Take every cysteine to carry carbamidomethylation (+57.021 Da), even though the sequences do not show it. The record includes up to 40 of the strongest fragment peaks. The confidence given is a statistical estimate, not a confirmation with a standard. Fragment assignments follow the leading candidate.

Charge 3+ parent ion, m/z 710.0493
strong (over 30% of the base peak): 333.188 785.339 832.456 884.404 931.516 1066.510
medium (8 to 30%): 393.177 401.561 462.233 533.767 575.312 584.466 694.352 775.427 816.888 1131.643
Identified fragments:
333.188: y3 +GTR
462.233: y4 +E
575.312: y5 +L
775.427: y6 +K(lac)
832.456: y7 +G
931.516: y8 +V
1131.643: y10 +SL
785.339: b7
393.177: b7(2+)
884.404: b8 +V
1066.510: b10-H2O
533.767: b10-H2O(2+)
Peptide: RDEPTGEVLSLVGK(lac)LEGTR
Probability correct: 0.90
PTMs: lactylation on K14 | Monoisotopic mass: 2127.1172 Da | Mass error: +4.2 ppm | Backbone bonds with an ion: 9 of 18 | From protein: U5 small nuclear ribonucleoprotein 200 kDa helicase (SNRNP200, O75643) | Protein positions: 33-51 | Organism: Homo sapiens | Observed mass: 2127.126 Da

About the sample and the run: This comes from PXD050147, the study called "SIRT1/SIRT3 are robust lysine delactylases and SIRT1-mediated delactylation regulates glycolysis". The sample analysed here came from Homo sapiens. The sample: strain: HepG2; material: cells; health: hepatoblastoma; genotype: wild type; extract: lysine lactylation peptide enrichment (pan anti-Kla). Proteolysis: trypsin. Tandem mass spectra were obtained on Q Exactive HF by means of HCD fragmentation.